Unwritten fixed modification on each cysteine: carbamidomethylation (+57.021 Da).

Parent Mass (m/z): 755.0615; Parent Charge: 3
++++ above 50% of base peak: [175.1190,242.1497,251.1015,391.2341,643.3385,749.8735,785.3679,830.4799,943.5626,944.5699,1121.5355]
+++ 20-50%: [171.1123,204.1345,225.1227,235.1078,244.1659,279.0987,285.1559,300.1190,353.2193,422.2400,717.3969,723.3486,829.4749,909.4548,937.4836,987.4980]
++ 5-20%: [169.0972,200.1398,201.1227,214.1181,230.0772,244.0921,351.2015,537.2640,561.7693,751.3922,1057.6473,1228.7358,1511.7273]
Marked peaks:
204.1345: y2
351.2015: y3
422.2400: y4
537.2640: y5
723.3486: y6
909.4548: y8
1121.5355: y10
242.1497: b2
225.1227: b2-NH3
214.1181: int. GGV
285.1559: int. AGGV
300.1190: int. PDS
Putative IDs:
1. LQAGGVKVLEFPDSVWDAFGK (good)
Modifications: none
Elemental formula: C106H159N25O30
Monoisotopic mass: 2262.1685 Da
Error: -2.6 ppm
Share of listed intensity explained: 29%
Protein: Bacterial extracellular solute-binding protein, family 7 (SPO2573, Q5LQB9)
Neutral mass: 2262.163 Da

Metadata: Species in the dataset: Alteromonas macleodii and Ruegeria pomeroyi DSS-3. Conditions of this sample: strain: DSS-3; material: cells; medium: acetate. Enzyme: trypsin. Mass spectrometer used: Orbitrap Fusion.